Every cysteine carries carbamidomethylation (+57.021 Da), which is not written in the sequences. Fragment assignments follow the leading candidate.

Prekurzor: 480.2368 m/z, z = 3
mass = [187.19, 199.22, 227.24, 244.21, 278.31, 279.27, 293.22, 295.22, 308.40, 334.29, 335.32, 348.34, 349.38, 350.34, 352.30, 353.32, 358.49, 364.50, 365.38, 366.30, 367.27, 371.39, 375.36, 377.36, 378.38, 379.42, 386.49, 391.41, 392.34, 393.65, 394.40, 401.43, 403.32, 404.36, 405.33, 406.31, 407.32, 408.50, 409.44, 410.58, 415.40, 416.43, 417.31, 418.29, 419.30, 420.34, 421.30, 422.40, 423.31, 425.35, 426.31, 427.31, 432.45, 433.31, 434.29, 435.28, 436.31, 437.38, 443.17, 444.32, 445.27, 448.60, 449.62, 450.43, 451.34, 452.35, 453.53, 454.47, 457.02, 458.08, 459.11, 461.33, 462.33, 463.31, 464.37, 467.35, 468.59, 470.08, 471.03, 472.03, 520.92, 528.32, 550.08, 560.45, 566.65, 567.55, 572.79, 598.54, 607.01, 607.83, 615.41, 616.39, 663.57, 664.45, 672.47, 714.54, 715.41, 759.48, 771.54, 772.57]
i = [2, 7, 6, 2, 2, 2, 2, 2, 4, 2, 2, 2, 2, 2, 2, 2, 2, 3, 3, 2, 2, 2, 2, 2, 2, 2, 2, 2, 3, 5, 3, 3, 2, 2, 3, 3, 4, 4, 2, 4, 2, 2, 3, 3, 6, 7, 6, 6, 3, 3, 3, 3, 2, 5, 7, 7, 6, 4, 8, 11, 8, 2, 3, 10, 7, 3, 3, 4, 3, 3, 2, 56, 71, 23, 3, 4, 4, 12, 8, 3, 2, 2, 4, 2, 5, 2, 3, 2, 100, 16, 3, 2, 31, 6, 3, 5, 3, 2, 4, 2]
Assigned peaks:
m/z 607.01: y12++
m/z 615.41: y5
Shortlist: {"[-17.0265]-QDMTPGGGPGARRR": "40%"}

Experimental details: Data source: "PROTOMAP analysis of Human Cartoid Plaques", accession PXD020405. The sample comes from Homo sapiens. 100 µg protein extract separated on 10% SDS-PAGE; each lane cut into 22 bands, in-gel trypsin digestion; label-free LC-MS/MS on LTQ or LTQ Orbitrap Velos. Digestion enzyme: trypsin. Dissociation method: CID. Fragments were measured at unit resolution, so match them within 0.5 m/z.